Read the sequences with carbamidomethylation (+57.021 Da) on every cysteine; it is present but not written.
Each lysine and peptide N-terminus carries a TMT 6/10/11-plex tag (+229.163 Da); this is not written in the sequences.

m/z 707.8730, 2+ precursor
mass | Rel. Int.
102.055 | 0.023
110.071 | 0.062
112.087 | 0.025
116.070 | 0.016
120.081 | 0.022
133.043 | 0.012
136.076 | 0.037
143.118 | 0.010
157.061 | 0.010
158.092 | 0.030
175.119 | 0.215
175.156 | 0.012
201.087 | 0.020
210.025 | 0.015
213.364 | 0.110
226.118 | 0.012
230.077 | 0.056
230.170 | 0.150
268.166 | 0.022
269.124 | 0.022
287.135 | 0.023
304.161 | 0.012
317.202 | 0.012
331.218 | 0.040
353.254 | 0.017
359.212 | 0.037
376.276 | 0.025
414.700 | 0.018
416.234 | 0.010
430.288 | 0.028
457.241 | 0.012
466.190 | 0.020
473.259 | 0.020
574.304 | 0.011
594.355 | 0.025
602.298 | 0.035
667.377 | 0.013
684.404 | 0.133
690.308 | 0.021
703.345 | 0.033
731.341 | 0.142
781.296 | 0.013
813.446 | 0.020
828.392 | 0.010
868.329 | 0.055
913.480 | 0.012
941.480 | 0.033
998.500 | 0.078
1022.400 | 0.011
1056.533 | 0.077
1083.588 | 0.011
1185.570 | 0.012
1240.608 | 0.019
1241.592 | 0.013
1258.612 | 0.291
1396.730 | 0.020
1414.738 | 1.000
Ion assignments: [(175.12, "y1 +R"), (304.16, "y2 +E"), (684.40, "y6"), (813.45, "y7 +E"), (1056.53, "y10 +GGE"), (359.21, "b1 +E"), (416.23, "b2 +G"), (473.26, "b3 +G"), (602.30, "b4 +E"), (731.34, "b5 +E"), (828.39, "b6 +P"), (941.48, "b7 +L"), (998.50, "b8 +G"), (158.09, "y1-NH3"), (287.14, "y2-NH3"), (457.24, "y4-NH3"), (667.38, "y6-NH3"), (331.22, "a1"), (574.30, "a4"), (703.35, "a5"), (913.48, "a7"), (1414.74, "p"), (268.17, "int. PLG"), (102.06, "immonium E"), (112.09, "immonium R-NH3"), (230.17, "intact tag")]
Likeliest peptide: EGGEEPLGIER [0.99]
Modifications: only the fixed ones; Chemical formula: C57[13C]4H100N15[15N]O22; Error: +0.8 ppm; Cleavages seen: 10 of 10; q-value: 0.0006; Protein's organism: Homo sapiens; Neutral mass: 1413.731 Da; Stretches of unproven order: none

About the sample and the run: Sample from Homo sapiens. Experimental condition: material: esophageal biopsy; multiplexed: Barrett's esophagus, paired adjacent normal and non-Barrett's control biopsies. The digest was prepared with trypsin. The instrument was Q Exactive HF-X. The software merged each recognised isotope cluster into one peak at charge 1.